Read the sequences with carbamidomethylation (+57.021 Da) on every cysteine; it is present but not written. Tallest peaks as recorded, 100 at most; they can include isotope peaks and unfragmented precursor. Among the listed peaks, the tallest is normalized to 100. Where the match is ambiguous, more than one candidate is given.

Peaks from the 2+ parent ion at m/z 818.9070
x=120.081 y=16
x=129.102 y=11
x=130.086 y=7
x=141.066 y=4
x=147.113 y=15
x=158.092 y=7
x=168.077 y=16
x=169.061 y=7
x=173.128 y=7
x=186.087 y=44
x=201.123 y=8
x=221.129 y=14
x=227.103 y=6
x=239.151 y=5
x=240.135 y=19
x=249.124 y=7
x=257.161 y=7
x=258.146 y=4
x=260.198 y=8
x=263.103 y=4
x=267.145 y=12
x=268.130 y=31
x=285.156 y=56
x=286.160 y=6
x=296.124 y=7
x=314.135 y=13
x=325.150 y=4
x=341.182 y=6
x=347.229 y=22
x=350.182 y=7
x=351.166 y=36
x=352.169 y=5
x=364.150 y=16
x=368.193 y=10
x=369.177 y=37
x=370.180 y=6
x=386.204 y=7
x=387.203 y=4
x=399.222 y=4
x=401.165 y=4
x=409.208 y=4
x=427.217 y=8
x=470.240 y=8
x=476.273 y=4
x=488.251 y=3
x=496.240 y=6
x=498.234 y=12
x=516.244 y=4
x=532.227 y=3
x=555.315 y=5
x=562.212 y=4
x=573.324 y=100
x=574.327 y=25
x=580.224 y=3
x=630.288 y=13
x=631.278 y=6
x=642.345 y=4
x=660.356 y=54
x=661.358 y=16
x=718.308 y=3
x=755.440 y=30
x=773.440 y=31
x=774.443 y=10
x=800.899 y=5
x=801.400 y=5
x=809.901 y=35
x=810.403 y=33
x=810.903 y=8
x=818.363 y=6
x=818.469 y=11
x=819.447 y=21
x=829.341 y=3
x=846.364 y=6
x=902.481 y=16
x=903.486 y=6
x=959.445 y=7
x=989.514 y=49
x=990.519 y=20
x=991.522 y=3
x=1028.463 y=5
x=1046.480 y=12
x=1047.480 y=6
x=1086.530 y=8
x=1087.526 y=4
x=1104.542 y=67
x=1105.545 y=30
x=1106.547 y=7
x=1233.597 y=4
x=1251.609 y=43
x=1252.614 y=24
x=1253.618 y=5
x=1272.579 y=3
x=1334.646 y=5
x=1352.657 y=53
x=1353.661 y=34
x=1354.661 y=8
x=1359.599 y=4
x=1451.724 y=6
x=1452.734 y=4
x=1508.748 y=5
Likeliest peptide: QGVTFDSELSPESLK (almost certain)
Modifications: none; Molecular formula: C71H113N17O27; Calculated mass: 1635.7992 Da; Precursor error: +0.2 ppm; Cleavages seen: 14 of 14; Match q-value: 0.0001; Source protein: Pyruvate, phosphate dikinase (GQ588_03370, A0A857DGC1); Precursor neutral mass: 1635.799 Da
Ions assigned: 120.08 [imm F], 129.10 [y1-H2O], 130.09 [y1-NH3], 147.11 [y1], 158.09 [a2], 168.08 [b2-H2O], 169.06 [b2-NH3], 173.13 [internal-VT-CO], 186.09 [b2], 201.12 [internal-VT], 221.13 [internal-TF-CO], 227.10 [internal-PE], 240.14 [internal-GVT-H2O], 249.12 [internal-TF], 257.16 [a3], 258.15 [internal-GVT], 260.20 [y2], 263.10 [internal-FD], 267.15 [b3-H2O], 268.13 [b3-NH3], 285.16 [b3], 286.16 [b3 M+1], 296.12 [internal-SPE-H2O], 314.14 [internal-SPE], 347.23 [y3], 364.15 [internal-TFD], 368.19 [b4-H2O], 369.18 [b4-NH3], 370.18 [b4-NH3 M+1], 386.20 [b4], 401.17 [internal-SPES], 427.22 [internal-ELSP], 476.27 [y4], 516.24 [b5-NH3], 555.32 [y5-H2O], 573.32 [y5], 574.33 [y5 M+1], 630.29 [b6-H2O], 631.28 [b6-NH3], 642.35 [y6-H2O], 660.36 [y6], 661.36 [y6 M+1], 718.31 [b7-NH3], 773.44 [y7], 774.44 [y7 M+1], 809.90 [p-H2O 2+], 810.40 [p-H2O 2+ M+1], 810.90 [p-H2O 2+ M+2], 846.36 [b8-H2O], 902.48 [y8], 903.49 [y8 M+1], 959.45 [b9-H2O], 989.51 [y9], 990.52 [y9 M+1], 991.52 [y9 M+2], 1046.48 [b10-H2O], 1047.48 [b10-H2O M+1], 1086.53 [y10-H2O], 1087.53 [y10-H2O M+1], 1104.54 [y10], 1105.55 [y10 M+1], 1106.55 [y10 M+2], 1233.60 [y11-H2O], 1251.61 [y11], 1252.61 [y11 M+1], 1253.62 [y11 M+2], 1272.58 [b12-H2O], 1334.65 [y12-H2O], 1352.66 [y12], 1353.66 [y12 M+1], 1354.66 [y12 M+2], 1359.60 [b13-H2O], 1451.72 [y13], 1452.73 [y13 M+1], 1508.75 [y14]

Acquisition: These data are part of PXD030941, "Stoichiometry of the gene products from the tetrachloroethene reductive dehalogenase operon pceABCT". Sampled organism(s): Dehalobacter restrictus. enzyme=trypsin. Instrument and fragmentation method: Orbitrap Exploris 480, HCD.